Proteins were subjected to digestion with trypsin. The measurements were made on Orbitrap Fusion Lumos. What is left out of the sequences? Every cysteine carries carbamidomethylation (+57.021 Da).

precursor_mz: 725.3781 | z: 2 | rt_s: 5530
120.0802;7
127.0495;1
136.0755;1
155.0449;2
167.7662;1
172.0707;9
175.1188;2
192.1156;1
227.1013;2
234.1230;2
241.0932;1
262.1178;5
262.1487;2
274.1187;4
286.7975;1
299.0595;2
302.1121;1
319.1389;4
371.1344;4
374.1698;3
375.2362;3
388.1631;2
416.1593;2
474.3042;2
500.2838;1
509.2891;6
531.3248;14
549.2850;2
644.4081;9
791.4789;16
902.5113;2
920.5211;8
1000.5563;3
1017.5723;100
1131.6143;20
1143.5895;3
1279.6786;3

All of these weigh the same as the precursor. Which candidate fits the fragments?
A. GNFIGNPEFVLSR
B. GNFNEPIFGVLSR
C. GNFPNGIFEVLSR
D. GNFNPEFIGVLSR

(D)
Matched ions (b and y): 7 for A, 11 for B, 8 for C and 13 for D.

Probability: 99%
Labelled peaks: y1 (175.1188), y2 (262.1487), y3 (375.2362), y4 (474.3042), y5 (531.3248), y6 (644.4081), y7 (791.4789), y8 (920.5211), y9 (1017.5723), y9++ (509.2891), y10 (1131.6143), b2 (172.0707), b3 (319.1389), y8-H2O (902.5113), y9-NH3 (1000.5563), y9-H2O++ (500.2838), b2-NH3 (155.0449), b3-NH3 (302.1121), b4-NH3 (416.1593), internal PE (227.1013), internal NF-CO (234.1230), internal NF (262.1178), internal PEF (374.1698), F immonium (120.0802)